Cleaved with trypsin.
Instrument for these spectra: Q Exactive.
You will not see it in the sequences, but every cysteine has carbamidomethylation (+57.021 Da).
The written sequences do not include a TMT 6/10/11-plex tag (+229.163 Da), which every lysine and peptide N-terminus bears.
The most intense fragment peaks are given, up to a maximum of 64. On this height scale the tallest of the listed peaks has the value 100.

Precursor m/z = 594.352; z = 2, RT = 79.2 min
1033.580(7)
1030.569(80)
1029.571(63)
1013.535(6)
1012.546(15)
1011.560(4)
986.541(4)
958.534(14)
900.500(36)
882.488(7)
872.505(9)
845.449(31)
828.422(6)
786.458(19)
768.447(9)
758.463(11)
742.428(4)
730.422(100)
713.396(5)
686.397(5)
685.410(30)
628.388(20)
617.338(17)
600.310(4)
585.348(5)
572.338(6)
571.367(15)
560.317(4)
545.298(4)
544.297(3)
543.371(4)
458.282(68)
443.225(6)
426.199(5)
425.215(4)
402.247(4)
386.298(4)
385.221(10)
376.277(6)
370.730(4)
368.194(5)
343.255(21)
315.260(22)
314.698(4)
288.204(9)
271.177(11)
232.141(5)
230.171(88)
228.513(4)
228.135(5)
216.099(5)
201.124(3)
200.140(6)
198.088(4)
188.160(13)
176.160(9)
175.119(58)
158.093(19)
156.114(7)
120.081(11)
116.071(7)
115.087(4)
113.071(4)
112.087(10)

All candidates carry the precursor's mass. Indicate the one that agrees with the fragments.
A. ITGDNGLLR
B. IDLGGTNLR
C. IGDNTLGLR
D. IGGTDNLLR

(B)
Count the b and y ions that match: 5 for A, 14 for B, 5 for C and 5 for D.

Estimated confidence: 0.99
Peak annotations: 112.09 (imm(R-NH3)), 158.09 (y1-NH3+), 175.12 (y1+), 198.09 (int TN-H2O), 200.14 (int NL-CO), 216.10 (int TN), 228.14 (int NL), 230.17 (whole tag), 271.18 (y2-NH3+), 288.20 (y2+), 315.26 (a1+), 343.26 (b1+), 385.22 (y3-NH3+), 402.25 (y3+), 458.28 (b2+), 543.37 (a3+), 560.32 (y5+), 571.37 (b3+), 585.35 (parent-H2O++), 600.31 (y6-NH3+), 617.34 (y6+), 628.39 (b4+), 685.41 (b5+), 713.40 (y7-NH3+), 730.42 (y7+), 758.46 (a6+), 768.45 (b6-H2O+), 786.46 (b6+), 828.42 (y8-NH3+), 845.45 (y8+), 872.51 (a7+), 882.49 (b7-H2O+), 900.50 (b7+)